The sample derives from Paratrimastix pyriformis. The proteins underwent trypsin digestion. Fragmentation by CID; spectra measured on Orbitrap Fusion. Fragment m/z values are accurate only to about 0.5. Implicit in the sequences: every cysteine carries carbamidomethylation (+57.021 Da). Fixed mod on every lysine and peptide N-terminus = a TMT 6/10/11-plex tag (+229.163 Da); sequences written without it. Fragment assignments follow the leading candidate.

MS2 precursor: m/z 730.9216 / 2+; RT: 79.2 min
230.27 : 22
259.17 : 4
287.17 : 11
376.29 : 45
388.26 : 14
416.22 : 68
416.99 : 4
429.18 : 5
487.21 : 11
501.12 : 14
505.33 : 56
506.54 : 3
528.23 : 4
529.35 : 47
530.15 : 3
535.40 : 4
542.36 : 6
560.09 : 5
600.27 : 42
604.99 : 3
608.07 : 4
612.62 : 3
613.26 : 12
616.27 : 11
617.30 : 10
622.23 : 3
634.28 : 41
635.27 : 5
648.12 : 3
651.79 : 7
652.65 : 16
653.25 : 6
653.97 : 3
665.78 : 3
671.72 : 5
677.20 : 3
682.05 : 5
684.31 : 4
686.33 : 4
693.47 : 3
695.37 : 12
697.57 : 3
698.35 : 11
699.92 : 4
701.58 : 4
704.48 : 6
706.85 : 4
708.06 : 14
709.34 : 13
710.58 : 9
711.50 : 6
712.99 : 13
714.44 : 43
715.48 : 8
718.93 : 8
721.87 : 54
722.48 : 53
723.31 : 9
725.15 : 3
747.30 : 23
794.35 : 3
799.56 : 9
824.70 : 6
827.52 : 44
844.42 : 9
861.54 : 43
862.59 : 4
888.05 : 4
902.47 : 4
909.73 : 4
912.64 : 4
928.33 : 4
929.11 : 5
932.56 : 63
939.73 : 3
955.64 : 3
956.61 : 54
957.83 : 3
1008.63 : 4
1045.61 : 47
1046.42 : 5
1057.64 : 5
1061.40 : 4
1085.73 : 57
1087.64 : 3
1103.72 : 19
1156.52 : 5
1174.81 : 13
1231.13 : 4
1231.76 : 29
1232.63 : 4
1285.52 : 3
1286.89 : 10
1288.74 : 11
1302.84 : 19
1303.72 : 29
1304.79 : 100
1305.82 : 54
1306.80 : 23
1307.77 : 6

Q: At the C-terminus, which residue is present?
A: Lysine, K.

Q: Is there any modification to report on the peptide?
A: No, nothing to report.

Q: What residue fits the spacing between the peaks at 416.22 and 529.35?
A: Spacing 113.13 -> leucine or isoleucine (L/I), residue mass 113.08.

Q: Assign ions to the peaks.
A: y1 +K 376.29, y2 +E 505.33, y3 +E 634.28, y5 +NL 861.54, y6 +A 932.56, y7 +I 1045.61, y8 +E 1174.81, b1 +G 287.17, b2 +E 416.22, b3 +I 529.35, b4 +A 600.27, b5 +N 714.44, b6 +L 827.52, b7 +E 956.61, b8 +E 1085.73, y5-NH3 844.42, a1 259.17, a2 388.26, a6 799.56, a8 1057.64, parent-H2O++ 721.87, y3 isotope 635.27, b5 isotope 715.48, y5 isotope 862.59, y7 isotope 1046.42

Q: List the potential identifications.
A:
  GEIANLEEK	0.99